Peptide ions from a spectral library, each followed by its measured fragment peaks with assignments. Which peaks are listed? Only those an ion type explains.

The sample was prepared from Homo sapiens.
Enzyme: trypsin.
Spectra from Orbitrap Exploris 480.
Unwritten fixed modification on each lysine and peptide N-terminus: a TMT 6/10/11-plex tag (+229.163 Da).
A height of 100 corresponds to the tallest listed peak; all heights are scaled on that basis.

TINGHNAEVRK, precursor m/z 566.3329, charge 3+
230.170	100	cleaved tag
303.223	11	a1
331.218	24	b1
376.276	28	y1
444.302	12	b2
515.351	14	y2-17
558.345	26	b3
587.372	7	a4
614.418	16	y3-17
615.366	56	b4
631.444	27	y3
724.431	36	a5
743.462	12	y4-17
752.427	27	b5
814.497	9	y5-17
838.470	6	a6
866.465	31	b6
928.540	22	y6-17
937.504	18	b7
945.566	14	y6
1066.544	18	b8
1139.647	26	y8
1236.668	12	y9-17
1253.688	30	y9
1366.774	14	y10
1696.979	47	parent
Est. probability: 0.99